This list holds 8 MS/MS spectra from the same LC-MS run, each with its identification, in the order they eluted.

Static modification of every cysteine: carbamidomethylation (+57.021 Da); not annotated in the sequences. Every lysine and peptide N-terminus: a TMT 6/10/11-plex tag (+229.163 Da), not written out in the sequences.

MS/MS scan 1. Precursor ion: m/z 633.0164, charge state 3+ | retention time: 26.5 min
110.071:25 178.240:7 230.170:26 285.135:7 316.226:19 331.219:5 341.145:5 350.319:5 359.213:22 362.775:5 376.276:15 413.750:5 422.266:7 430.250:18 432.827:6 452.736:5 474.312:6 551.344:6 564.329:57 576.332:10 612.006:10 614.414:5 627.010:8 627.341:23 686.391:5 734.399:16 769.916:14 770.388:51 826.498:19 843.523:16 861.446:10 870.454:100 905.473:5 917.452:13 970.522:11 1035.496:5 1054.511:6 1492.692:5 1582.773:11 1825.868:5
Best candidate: EAPQDFHPDRVK
Reliability: 99%
Share of listed intensity explained: 64%
Cleavages seen: 7 of 11
Source protein: Calponin-homology (CH) domain-containing protein (FLNA, A0ABI7VSR4)
Fragment matches: immonium H at 110.07; intact tag at 230.17; internal FH at 285.14; y3(2+) at 316.23; a1 at 331.22; internal PQD at 341.15; b1 at 359.21; y1 at 376.28; y5-NH3(2+) at 413.75; y5(2+) at 422.27; b2 at 430.25; y7(2+) at 564.33; y3-NH3 at 614.41; precursor-H2O(3+) at 627.01; precursor-NH3(3+) at 627.34; y10(2+) at 734.40; y11(2+) at 769.92; b5 at 770.39; y5-NH3 at 826.50; y5 at 843.52; b6 at 917.45; b7 at 1054.51

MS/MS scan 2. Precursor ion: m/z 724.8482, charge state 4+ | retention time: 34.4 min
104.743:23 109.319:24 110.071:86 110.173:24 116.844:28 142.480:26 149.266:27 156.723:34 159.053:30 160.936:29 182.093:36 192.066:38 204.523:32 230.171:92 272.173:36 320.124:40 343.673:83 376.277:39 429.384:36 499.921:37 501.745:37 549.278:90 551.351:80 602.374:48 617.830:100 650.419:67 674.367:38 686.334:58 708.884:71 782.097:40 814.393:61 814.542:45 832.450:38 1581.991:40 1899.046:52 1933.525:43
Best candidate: AIHVHQFGDLSQGCDSTGAHYNPR
Reliability: 90%
Share of listed intensity explained: 55%
Cleavages seen: 9 of 23
Source protein: Superoxide dismutase [Cu-Zn] (SOD3, A0ABI7Z8X1)
Fragment matches: immonium H at 110.07; intact tag at 230.17; y2 at 272.17; internal FGD at 320.12; y5(2+) at 343.67; y9(2+) at 501.75; y4 at 549.28; b3 at 551.35; b9(2+) at 617.83; b4 at 650.42; b10(2+) at 674.37; y5 at 686.33; b11-H2O(2+) at 708.88; y7 at 814.39

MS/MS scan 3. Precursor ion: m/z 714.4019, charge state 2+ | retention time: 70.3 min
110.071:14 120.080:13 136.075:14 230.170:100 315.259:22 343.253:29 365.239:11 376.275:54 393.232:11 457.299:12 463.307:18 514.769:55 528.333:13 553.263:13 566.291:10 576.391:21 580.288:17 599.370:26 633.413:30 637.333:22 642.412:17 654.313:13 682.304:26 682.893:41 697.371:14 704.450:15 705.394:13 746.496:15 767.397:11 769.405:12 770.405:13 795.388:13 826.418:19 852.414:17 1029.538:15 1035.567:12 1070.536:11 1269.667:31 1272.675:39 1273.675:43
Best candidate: YCEIGLSK
Reliability: 99%
Share of listed intensity explained: 44%
Cleavages seen: 7 of 7
Source protein: EGF-like domain-containing protein (LRP2, A0ABI8A380)
Fragment matches: immonium Y at 136.08; intact tag at 230.17; a1 at 365.24; y1 at 376.28; b1 at 393.23; y2 at 463.31; b2 at 553.26; y3 at 576.39; y4 at 633.41; a3 at 654.31; b3 at 682.30; precursor-H2O(2+) at 705.39; y5 at 746.50; a4 at 767.40; b4 at 795.39; b5 at 852.41; y7 at 1035.57

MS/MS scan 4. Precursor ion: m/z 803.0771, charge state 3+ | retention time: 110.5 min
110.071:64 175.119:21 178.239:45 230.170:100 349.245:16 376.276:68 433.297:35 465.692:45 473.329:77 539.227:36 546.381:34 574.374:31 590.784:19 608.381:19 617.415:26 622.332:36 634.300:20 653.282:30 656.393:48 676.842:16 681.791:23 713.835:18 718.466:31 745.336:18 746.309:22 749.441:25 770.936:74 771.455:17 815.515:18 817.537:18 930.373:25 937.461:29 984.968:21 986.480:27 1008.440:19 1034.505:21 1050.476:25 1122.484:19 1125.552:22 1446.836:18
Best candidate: CHGCGEFVEGEVVTALGK
Reliability: 99%
Share of listed intensity explained: 44%
Cleavages seen: 11 of 17
Source protein: Actin binding LIM protein 1 (ABLIM1, A0ABI7WTD5)
Fragment matches: immonium H at 110.07; intact tag at 230.17; y1 at 376.28; y2 at 433.30; b6(2+) at 465.69; b7(2+) at 539.23; y3 at 546.38; y4 at 617.42; b9(2+) at 653.28; b10(2+) at 681.79; y5 at 718.47; b11(2+) at 746.31; y6 at 817.54; b6 at 930.37

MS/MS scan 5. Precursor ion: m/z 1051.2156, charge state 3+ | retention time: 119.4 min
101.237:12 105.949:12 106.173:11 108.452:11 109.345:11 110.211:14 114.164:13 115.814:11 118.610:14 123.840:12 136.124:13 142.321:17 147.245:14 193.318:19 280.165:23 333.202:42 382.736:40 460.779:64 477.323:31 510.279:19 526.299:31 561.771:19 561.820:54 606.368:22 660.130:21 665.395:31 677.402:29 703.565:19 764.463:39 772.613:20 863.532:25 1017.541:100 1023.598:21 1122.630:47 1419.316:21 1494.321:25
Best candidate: LGQHVVGMAPLSVGSLDDEPGGEAETK
Reliability: 90%
Share of listed intensity explained: 60%
Cleavages seen: 10 of 26
Source protein: Elongation factor Ts, mitochondrial (TSFM, A0ABI7X906)
Fragment matches: b4(2+) at 333.20; b5(2+) at 382.74; b7(2+) at 460.78; y2 at 477.32; b8(2+) at 526.30; b9(2+) at 561.82; y3 at 606.37; b4 at 665.40; y4 at 677.40; b5 at 764.46; b6 at 863.53; y8 at 1017.54; b9 at 1122.63

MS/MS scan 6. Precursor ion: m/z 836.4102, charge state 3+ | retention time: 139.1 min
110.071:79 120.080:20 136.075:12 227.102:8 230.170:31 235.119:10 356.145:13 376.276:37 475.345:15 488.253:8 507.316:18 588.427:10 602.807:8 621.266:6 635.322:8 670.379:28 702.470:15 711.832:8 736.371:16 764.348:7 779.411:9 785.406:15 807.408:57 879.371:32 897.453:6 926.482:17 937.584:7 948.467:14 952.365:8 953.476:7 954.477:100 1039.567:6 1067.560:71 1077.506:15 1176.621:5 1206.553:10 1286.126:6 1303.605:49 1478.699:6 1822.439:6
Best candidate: EEFTAFLHPEEYDYMK
Reliability: 99%
Share of listed intensity explained: 83%
Cleavages seen: 14 of 15
Source protein: Calumenin (CALU, A0ABI7WYV0)
Fragment matches: immonium H at 110.07; immonium F at 120.08; immonium Y at 136.08; internal PE at 227.10; intact tag at 230.17; internal HP at 235.12; internal PEE at 356.15; y1 at 376.28; b2 at 488.25; y2 at 507.32; b8(2+) at 602.81; b3 at 635.32; y3 at 670.38; y9-H2O(2+) at 711.83; b4 at 736.37; a5 at 779.41; y4 at 785.41; b5 at 807.41; a6 at 926.48; y5 at 948.47; b6 at 954.48; a7 at 1039.57; b7 at 1067.56; y6 at 1077.51; y7 at 1206.55; y8 at 1303.61

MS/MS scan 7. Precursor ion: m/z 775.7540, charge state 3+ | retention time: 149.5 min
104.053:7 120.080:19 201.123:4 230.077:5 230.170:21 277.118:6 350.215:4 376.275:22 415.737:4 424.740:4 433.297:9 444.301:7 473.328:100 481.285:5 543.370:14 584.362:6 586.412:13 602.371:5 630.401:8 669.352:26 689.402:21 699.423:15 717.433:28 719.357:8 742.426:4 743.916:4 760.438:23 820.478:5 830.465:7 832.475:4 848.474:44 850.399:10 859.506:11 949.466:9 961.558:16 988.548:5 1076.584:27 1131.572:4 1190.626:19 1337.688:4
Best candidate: TLVSSMIDNFEVASEPK
Reliability: 99%
Share of listed intensity explained: 81%
Cleavages seen: 15 of 16
Source protein: VWFA domain-containing protein (COL6A6, A0ABI7ZNB0)
Fragment matches: immonium M at 104.05; immonium F at 120.08; internal DN at 230.08; intact tag at 230.17; internal FE at 277.12; y1 at 376.28; b2 at 444.30; y2 at 473.33; b3 at 543.37; y3-H2O at 584.36; y3 at 602.37; b4 at 630.40; y4 at 689.40; b5-H2O at 699.42; b5 at 717.43; y5-H2O at 742.43; y5 at 760.44; a6 at 820.48; b6-H2O at 830.47; b6 at 848.47; y6 at 859.51; b7 at 961.56; y7 at 988.55; b8 at 1076.58; b9 at 1190.63; b10 at 1337.69

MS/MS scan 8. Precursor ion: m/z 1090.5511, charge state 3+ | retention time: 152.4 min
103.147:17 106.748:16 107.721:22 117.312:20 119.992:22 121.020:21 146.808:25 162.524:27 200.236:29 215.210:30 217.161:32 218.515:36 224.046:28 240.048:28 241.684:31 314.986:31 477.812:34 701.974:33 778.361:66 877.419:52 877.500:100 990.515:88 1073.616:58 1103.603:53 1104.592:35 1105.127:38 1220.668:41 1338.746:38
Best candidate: SSEMNVLIPTEGGDFNEFPVPEQFK
Reliability: 90%
Share of listed intensity explained: 44%
Cleavages seen: 7 of 24
Source protein: Adenylyl cyclase-associated protein (CAP1, A0ABI8AJ08)
Fragment matches: b5 at 778.36; b6 at 877.42; y5 at 877.50; b7 at 990.52; y7 at 1073.62; b8 at 1103.60; y8 at 1220.67

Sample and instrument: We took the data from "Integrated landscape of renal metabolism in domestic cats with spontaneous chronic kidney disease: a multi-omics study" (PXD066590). The origin of the sample is Felis catus. Sample details: material: kidney medulla. For digestion, trypsin was used. Spectra were acquired on Orbitrap Fusion Lumos.